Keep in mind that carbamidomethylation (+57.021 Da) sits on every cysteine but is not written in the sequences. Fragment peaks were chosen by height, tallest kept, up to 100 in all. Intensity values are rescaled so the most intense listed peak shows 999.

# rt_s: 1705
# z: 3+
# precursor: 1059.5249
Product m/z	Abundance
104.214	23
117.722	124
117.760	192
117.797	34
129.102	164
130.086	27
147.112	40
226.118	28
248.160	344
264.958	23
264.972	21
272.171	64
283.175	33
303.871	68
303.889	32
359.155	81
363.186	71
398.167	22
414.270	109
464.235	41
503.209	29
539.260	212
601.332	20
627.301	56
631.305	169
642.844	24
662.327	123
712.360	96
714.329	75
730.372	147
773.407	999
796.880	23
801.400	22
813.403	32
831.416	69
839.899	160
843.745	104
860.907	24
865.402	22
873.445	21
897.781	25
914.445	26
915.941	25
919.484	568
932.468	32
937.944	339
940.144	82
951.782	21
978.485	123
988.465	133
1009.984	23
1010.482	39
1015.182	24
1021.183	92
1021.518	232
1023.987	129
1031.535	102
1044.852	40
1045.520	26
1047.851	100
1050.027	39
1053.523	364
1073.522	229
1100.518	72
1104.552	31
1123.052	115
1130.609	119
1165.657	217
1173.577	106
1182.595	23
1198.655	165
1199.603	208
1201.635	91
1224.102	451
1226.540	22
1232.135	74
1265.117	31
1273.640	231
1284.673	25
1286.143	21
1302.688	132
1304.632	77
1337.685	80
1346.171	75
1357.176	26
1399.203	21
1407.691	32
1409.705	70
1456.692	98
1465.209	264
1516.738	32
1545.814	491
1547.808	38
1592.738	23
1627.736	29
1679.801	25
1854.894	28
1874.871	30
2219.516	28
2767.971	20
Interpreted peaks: y1-H2O (129.102) | y1-NH3 (130.086) | y1 (147.112) | b2-H2O (226.118) | y2 (248.160) | b3 (359.155) | y3 (363.186) | b4-H2O (398.167) | y4 (464.235) | b5 (503.209) | b12^2 (601.332) | y5 (627.301) | b6 (631.305) | b13-H2O^2 (642.844) | y11^2 (662.327) | b7-H2O (712.360) | y6 (714.329) | b7 (730.372) | y14^2 (796.880) | y7 (813.403) | b8 (831.416) | y15^2 (860.907) | b9-H2O (914.445) | b9 (932.468) | y17^2 (937.944) | y27^3 (940.144) | y28^3 (978.485) | y18^2 (988.465) | y29^3 (1021.183) | y29^3 M+1 (1021.518) | y19^2 (1023.987) | b10 (1031.535) | b21-NH3^2 (1045.520) | parent-H2O^3 (1053.523) | y20^2 (1073.522) | y21^2 (1123.052) | b11 (1130.609) | y22^2 (1173.577) | b23^2 (1182.595) | b12 (1201.635) | y23^2 (1224.102) | b24^2 (1232.135) | y24-NH3^2 (1265.117) | y24^2 (1273.640) | b13-H2O (1284.673) | b13 (1302.688) | y25^2 (1337.685) | b26^2 (1357.176) | b27-NH3^2 (1399.203) | b27^2 (1407.691) | y27^2 (1409.705) | b28-NH3^2 (1456.692) | b28^2 (1465.209) | y14 (1592.738) | y17 (1874.871)
Call: DKDGSKVTTVVATPGQGPDRPQEVSYTDTK, 99%
Mods: none; Formula: C134H218N38O51; Monoisotopic mass: 3175.5633 Da; Error: -3.3 ppm; Matched intensity: 54%; Bond coverage: 22 of 29; Protein match: Glycogen synthase kinase-3 beta (GSK3B, P49841); Protein positions: 31-60

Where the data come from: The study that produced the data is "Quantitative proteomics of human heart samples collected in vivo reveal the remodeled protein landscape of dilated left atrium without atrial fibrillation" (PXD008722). Taxon: Homo sapiens. Conditions of this sample: material: right atrium biopsy; clinical group: mitral valve regurgitation; fraction: 12. Cleaved with trypsin. Instrument: Q Exactive (fragmentation by HCD).